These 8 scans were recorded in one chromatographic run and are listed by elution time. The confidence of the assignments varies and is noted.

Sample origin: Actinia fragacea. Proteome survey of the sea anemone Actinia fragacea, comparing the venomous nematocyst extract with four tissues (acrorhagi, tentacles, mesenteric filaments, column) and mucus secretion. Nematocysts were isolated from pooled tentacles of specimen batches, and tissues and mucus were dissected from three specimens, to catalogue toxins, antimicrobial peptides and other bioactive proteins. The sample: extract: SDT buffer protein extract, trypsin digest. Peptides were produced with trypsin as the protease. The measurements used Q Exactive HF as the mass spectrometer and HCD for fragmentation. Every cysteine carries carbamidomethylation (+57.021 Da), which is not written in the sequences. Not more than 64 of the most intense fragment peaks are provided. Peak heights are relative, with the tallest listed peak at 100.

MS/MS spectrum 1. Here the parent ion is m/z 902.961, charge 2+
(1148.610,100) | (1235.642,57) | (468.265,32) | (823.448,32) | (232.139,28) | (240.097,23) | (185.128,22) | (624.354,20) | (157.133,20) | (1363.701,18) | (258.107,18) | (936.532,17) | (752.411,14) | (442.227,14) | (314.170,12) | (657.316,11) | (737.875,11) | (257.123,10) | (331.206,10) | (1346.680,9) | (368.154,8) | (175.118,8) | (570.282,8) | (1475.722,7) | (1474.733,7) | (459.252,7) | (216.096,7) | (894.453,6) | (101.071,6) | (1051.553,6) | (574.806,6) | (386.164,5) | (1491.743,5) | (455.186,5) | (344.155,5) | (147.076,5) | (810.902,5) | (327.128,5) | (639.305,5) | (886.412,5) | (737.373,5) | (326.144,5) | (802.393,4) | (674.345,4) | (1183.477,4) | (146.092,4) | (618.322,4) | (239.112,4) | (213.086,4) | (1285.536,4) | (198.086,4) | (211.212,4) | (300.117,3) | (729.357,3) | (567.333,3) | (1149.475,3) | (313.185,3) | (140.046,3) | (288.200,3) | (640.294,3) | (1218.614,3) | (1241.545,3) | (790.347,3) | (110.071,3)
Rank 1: AIEQQSPDIAQGVHVGR (99%)
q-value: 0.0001; Observed mass: 1803.907 Da; Order taken from the database: A1-I2
Matched peaks:
101.071 imm Q
110.071 imm H
157.133 a2
175.118 y1
185.128 b2
198.086 internal QS-H2O
213.086 internal PD
216.096 internal QS
232.139 y2
240.097 internal EQ-H2O
257.123 internal QQ
258.107 internal EQ
300.117 internal SPD
313.185 internal IAQ
314.170 b3
326.144 internal QQS-H2O
331.206 y3
344.155 internal QQS
368.154 internal EQQ-H2O
386.164 internal EQQ
442.227 b4
468.265 y4
567.333 y5
570.282 b5
574.806 y11++
618.322 y12++
624.354 y6
639.305 b6-H2O
640.294 b6-NH3
657.316 b6
729.357 b14-NH3++
737.373 y14-H2O++
752.411 y7
802.393 y15-NH3++
810.902 y15++
823.448 y8
894.453 precursor-NH3++
936.532 y9
1051.553 y10
1148.610 y11
1218.614 y12-NH3
1235.642 y12
1346.680 y13-NH3
1363.701 y13

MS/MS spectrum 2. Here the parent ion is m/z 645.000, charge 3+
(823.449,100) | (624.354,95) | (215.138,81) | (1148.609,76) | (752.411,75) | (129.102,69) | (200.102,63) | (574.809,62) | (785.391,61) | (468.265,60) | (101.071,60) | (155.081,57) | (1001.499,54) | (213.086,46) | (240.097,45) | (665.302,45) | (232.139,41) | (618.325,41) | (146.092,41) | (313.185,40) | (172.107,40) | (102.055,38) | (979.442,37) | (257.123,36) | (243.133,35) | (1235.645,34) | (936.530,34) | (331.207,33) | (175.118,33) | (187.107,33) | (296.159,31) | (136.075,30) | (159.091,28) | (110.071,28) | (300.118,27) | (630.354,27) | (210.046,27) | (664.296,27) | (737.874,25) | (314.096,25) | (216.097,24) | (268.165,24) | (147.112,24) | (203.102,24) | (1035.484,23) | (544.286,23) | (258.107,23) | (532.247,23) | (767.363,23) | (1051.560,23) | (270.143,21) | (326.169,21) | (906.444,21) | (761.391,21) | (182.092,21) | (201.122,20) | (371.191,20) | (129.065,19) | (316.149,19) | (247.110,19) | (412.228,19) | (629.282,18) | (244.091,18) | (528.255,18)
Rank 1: QAIEQQSPDIAQGVHVGR (99%)
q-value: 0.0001; Observed mass: 1931.978 Da; Order taken from the database: Q1-A2, E4-Q6, G13-V14
Matched peaks:
101.071 a1
102.055 imm E
110.071 imm H
172.107 a2
175.118 y1
182.092 b2-H2O
200.102 b2
213.086 internal PD
215.138 internal IE-CO
216.097 internal QS
232.139 y2
240.097 internal EQ-H2O
243.133 internal IE
257.123 internal QQ
258.107 internal EQ
296.159 b3-NH3
300.118 internal SPD
313.185 b3
326.169 internal PDI
331.207 y3
371.191 internal IEQ
412.228 y8++
468.265 y4
574.809 y11++
618.325 y12++
624.354 y6
737.874 y14-NH3++
752.411 y7
767.363 b7-H2O
823.449 y8
936.530 y9
979.442 b9-H2O
1051.560 y10
1148.609 y11
1235.645 y12

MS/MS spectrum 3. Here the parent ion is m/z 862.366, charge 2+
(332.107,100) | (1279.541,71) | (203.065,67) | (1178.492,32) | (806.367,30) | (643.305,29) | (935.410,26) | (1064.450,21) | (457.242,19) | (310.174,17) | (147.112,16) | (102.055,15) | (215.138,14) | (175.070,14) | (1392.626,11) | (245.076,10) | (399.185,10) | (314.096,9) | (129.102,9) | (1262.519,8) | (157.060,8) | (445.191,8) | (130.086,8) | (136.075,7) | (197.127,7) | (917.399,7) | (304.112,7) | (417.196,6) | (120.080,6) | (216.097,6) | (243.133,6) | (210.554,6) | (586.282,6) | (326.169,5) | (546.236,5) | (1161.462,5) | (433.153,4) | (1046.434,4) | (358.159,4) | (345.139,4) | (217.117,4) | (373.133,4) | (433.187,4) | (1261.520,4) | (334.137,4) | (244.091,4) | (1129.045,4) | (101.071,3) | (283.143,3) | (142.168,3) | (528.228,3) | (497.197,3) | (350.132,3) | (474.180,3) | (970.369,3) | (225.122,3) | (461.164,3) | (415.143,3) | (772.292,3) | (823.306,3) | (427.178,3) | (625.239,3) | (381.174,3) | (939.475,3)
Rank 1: SDEITNEEYGEFYK (99%)
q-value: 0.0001; Observed mass: 1722.717 Da; Order taken from the database: S1-D2
Matched peaks:
102.055 imm E
120.080 imm F
129.102 y1-H2O
130.086 y1-NH3
136.075 imm Y
147.112 y1
175.070 a2
197.127 internal IT-H2O
203.065 b2
215.138 internal IT
216.097 internal TN
225.122 internal EI-H2O
243.133 internal EI
244.091 internal NE
245.076 internal DE
304.112 a3
310.174 y2
314.096 b3-H2O
332.107 b3
334.137 internal GEF
345.139 internal TNE
350.132 internal EYG
358.159 internal DEI
373.133 internal NEE
417.196 a4
427.178 b4-H2O
445.191 b4
457.242 y3
474.180 internal TNEE
497.197 internal YGEF
528.228 b5-H2O
546.236 b5
586.282 y4
643.305 y5
772.292 b7-NH3
806.367 y6
917.399 y7-H2O
935.410 y7
1046.434 y8-H2O
1064.450 y8
1161.462 y9-NH3
1178.492 y9
1261.520 y10-H2O
1262.519 y10-NH3
1279.541 y10
1392.626 y11

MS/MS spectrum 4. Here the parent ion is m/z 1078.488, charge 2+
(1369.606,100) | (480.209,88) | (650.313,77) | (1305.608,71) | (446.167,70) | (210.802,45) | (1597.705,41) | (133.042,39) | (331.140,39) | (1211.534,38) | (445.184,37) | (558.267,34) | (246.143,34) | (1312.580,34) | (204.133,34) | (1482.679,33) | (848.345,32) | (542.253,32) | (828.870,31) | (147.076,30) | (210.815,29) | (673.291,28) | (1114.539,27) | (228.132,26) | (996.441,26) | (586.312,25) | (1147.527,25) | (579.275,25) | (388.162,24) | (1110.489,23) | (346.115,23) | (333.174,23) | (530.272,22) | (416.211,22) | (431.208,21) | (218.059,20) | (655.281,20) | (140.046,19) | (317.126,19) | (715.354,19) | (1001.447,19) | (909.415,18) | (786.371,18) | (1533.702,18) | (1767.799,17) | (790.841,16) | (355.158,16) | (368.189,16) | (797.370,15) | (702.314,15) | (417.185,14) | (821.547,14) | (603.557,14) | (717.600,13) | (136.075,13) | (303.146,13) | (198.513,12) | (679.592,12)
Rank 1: GAVCGIDLGTTNSCVAVM[Oxidation]EGK as its M+1 isotope (99%)
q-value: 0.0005; Observed mass: 2154.961 Da (M+1 peak); Order taken from the database: G1-V3, C14-V15, G20-K21
Matched peaks:
133.042 imm C(cam)
204.133 y2
218.059 internal CG
228.132 b3
317.126 internal VCG
331.140 internal AVC
333.174 y3
388.162 b4
416.211 y4-CH4SO
417.185 a5
445.184 b5
446.167 internal CGID
480.209 y4
530.272 a6
558.267 b6
579.275 y5
586.312 y6-CH4SO
650.313 y6
655.281 b7-H2O
673.291 b7
786.371 b8
790.841 y15-NH3++
909.415 y8
996.441 y9
1110.489 y10
1147.527 y11-CH4SO
1211.534 y11
1305.608 y13-CH4SO
1312.580 y12
1369.606 y13
1482.679 y14
1533.702 y15-CH4SO
1597.705 y15
1767.799 y17

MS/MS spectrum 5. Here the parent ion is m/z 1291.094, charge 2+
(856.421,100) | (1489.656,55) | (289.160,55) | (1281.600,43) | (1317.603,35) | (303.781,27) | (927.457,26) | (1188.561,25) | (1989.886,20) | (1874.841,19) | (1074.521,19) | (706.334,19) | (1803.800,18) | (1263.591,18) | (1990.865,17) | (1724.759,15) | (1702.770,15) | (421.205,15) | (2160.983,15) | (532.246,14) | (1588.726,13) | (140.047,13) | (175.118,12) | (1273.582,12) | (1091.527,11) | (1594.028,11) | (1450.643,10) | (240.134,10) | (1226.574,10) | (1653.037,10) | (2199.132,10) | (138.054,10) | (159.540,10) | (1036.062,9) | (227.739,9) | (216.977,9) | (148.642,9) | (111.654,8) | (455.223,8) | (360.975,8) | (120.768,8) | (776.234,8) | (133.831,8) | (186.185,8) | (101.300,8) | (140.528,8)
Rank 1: EKYGIDATNVGDEGGFAPNIQDNR as its M+1 isotope (99%)
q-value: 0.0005; Observed mass: 2580.173 Da (M+1 peak); Order taken from the database: E1-Y3, G4-I5, G11-D12, P18-I20, Q21-D22
Matched peaks:
175.118 y1
240.134 b2-H2O
289.160 y2
421.205 b3
532.246 y4
706.334 b6
856.421 y7
927.457 y8
1074.521 y9
1091.527 b10
1188.561 y11
1263.591 b12
1281.600 precursor-H2O++
1317.603 y12
1489.656 y14
1588.726 y15
1702.770 y16
1724.759 b17
1803.800 y17
1874.841 y18
1989.886 y19

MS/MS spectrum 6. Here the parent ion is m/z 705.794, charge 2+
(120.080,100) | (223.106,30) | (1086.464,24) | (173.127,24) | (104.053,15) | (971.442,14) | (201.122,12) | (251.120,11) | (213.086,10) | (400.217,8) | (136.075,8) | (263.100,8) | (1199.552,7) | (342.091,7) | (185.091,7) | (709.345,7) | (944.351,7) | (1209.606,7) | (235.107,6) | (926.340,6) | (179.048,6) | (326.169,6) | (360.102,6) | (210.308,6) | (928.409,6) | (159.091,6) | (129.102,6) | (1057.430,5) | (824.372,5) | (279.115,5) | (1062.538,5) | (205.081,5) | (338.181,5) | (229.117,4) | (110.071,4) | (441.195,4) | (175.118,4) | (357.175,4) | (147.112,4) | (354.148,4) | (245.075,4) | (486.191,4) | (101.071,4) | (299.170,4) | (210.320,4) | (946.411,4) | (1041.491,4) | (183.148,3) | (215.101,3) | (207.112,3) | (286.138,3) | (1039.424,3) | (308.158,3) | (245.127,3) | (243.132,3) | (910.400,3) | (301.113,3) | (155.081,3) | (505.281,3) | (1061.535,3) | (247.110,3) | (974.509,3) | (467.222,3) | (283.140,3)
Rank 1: DEDVGAGDQGLMFG (80%)
Observed mass: 1409.573 Da
Matched peaks:
101.071 imm Q
104.053 imm M
120.080 imm F
223.106 y2
245.075 b2
299.170 internal QGL
301.113 internal GDQ
342.091 b3-H2O
354.148 y3
360.102 b3
467.222 y4
824.372 y8
926.340 b10-H2O
944.351 b10
1039.424 b11-H2O
1057.430 b11

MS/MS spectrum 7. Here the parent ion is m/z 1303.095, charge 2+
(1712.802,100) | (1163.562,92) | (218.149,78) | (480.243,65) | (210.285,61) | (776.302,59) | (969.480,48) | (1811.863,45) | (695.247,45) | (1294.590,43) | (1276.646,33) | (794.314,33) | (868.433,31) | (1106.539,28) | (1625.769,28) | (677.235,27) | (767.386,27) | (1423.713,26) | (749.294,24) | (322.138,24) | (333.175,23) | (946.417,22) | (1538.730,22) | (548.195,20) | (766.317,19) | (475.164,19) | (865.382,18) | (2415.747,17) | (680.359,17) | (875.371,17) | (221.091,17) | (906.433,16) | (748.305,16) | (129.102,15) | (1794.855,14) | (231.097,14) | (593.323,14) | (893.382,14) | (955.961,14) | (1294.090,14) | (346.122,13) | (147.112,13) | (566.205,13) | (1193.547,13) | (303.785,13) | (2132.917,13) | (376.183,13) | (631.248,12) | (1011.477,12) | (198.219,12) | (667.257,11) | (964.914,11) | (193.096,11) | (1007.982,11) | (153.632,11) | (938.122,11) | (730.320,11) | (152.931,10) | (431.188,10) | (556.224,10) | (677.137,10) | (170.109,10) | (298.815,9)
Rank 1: GYTEDEVVSSDFIGHTTSSIFDAK (99%)
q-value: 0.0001; Observed mass: 2604.175 Da; Order taken from the database: G1-Y2, E4-D5
Matched peaks:
129.102 y1-H2O
147.112 y1
193.096 a2
218.149 y2
221.091 b2
231.097 internal TE
322.138 b3
333.175 y3
346.122 internal TED
376.183 internal DFI
475.164 internal TEDE
480.243 y4
548.195 b5-H2O
566.205 b5
593.323 y5
667.257 a6
677.235 b6-H2O
680.359 y6
695.247 b6
766.317 a7
767.386 y7
776.302 b7-H2O
794.314 b7
865.382 a8
868.433 y8
875.371 b8-H2O
893.382 b8
906.433 y17++
955.961 y18++
969.480 y9
1011.477 y19-H2O++
1106.539 y10
1163.562 y11
1276.646 y12
1294.090 precursor-H2O++
1294.590 precursor-NH3++
1423.713 y13
1538.730 y14
1625.769 y15
1712.802 y16
1794.855 y17-NH3
1811.863 y17

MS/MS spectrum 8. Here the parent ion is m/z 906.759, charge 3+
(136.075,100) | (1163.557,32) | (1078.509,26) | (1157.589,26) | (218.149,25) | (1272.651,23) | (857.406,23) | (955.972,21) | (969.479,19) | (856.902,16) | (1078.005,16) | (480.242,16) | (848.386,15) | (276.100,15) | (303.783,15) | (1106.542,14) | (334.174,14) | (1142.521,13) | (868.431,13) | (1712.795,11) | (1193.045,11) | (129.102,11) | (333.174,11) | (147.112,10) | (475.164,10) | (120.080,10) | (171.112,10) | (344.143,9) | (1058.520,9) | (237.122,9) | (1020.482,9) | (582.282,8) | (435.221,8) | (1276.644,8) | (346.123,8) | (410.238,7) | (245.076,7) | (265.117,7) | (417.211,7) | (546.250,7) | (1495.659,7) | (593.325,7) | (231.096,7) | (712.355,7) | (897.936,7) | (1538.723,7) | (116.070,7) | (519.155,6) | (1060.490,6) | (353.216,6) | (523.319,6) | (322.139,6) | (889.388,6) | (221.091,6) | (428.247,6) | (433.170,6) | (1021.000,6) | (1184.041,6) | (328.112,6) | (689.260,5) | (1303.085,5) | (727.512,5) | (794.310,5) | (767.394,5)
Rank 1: LGYTEDEVVSSDFIGHTTSSIFDAK (99%)
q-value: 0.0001; Observed mass: 2717.255 Da; Order taken from the database: none
Matched peaks:
120.080 imm F
129.102 y1-H2O
136.075 imm Y
147.112 y1
171.112 b2
218.149 y2
221.091 internal GY
231.096 internal TE
237.122 internal YT-CO
245.076 internal ED
265.117 internal YT
322.139 internal GYT
328.112 internal TED-H2O
333.174 y3
334.174 b3
344.143 internal DEV
346.123 internal TED
417.211 b4-H2O
435.221 b4
475.164 internal TEDE
480.242 y4
546.250 b5-H2O
582.282 y11++
593.325 y5
712.355 y13++
767.394 y7
848.386 y16-NH3++
856.902 y16++
857.406 y16++ 13C
868.431 y8
889.388 b8-H2O
897.936 y17-NH3++
955.972 y18++
969.479 y9
1020.482 y19++
1078.005 y20++
1078.509 y20++ 13C
1106.542 y10
1142.521 y21++
1163.557 y11
1184.041 y22-H2O++
1193.045 y22++
1276.644 y12
1303.085 y24++
1538.723 y14
1712.795 y16